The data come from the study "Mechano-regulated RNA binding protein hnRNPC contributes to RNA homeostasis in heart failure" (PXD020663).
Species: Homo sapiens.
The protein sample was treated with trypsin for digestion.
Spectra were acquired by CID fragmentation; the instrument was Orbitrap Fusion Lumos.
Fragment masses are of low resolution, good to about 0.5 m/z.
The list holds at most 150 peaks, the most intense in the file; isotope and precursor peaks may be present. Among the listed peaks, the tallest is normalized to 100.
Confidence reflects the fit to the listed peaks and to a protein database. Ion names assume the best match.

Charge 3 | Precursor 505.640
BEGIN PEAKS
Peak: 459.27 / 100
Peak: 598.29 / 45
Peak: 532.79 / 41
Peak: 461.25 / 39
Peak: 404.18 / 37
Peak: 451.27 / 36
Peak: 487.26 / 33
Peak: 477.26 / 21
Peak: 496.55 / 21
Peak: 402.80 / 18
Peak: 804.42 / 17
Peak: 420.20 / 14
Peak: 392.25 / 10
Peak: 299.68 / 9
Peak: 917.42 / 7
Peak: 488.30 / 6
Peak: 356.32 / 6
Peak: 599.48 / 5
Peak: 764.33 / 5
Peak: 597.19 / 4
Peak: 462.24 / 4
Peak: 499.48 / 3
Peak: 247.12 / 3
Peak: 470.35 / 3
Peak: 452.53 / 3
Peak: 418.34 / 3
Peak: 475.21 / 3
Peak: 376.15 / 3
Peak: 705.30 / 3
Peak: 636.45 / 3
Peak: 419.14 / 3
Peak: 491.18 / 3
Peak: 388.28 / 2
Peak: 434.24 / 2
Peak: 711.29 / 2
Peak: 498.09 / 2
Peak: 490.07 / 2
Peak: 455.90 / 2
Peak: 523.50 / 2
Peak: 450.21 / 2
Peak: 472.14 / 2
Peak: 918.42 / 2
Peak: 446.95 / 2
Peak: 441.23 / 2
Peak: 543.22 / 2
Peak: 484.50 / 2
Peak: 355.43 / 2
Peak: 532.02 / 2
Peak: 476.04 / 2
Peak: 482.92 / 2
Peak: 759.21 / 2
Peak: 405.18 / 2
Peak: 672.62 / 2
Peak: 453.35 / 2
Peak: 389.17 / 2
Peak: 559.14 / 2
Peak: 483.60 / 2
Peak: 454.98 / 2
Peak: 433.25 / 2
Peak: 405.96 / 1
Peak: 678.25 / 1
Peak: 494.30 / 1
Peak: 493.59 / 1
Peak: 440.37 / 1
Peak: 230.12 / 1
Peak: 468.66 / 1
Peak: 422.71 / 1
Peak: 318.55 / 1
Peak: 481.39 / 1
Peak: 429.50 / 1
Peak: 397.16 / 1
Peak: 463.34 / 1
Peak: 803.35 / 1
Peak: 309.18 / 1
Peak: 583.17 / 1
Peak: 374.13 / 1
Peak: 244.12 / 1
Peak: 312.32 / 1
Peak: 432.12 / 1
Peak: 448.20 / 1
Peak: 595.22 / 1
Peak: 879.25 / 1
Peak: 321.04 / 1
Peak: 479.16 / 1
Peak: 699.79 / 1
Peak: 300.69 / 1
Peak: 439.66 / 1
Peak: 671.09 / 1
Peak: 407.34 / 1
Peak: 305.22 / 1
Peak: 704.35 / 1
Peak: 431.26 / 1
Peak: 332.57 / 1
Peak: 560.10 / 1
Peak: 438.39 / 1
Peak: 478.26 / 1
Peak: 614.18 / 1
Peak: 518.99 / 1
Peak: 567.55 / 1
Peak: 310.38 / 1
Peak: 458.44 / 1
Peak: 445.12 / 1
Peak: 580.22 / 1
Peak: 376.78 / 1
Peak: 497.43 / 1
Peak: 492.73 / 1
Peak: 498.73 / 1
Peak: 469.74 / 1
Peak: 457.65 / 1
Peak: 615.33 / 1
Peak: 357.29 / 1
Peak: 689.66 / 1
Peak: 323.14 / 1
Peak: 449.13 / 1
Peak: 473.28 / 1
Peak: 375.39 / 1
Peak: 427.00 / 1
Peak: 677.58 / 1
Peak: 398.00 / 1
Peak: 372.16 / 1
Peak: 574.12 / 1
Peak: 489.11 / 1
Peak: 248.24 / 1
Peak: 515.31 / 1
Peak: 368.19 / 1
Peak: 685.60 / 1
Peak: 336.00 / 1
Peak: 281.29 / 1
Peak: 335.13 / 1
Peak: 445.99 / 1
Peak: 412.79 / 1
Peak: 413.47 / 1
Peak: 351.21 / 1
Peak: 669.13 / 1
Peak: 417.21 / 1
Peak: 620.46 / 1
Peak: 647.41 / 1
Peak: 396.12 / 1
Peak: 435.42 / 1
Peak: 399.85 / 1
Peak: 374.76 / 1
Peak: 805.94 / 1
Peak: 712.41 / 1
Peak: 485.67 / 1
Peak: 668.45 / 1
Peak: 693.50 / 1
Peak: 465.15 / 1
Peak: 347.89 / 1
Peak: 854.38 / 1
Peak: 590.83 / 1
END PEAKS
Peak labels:
y1 +K(tmtpro)	451.27
y2 +F	598.29
y2²⁺	299.68
y3²⁺ +L	356.32
b1 +(tmtpro)-N(deam)	420.20
b2 +G	477.26
b4 +LD	705.30
b5 +V	804.42
b5²⁺	402.80
b6 +L	917.42
b6²⁺	459.27
b7²⁺ +F	532.79
y1-NH3	434.24
b6-H2O²⁺	450.21
a1	392.25
y1-NH3 isotope	435.42
b2 isotope	478.26
y2 isotope	599.48
b6 isotope	918.42
Best match: (tmtpro)-N(deam)GLDVLFK(tmtpro) [very strong]
Chemical formula: C58[13C]14H117N11[15N]4O19 | Calculated monoisotopic mass: 1513.9001 Da | Share of listed intensity explained: 53% | Backbone bonds with an ion: 6 of 7 | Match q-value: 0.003 | Protein match: Mitochondrial 2-oxoglutarate/malate carrier protein (SLC25A11, Q02978) | Species: Homo sapiens | Measured neutral mass: 1513.898 Da | Order taken from the database: L3-D4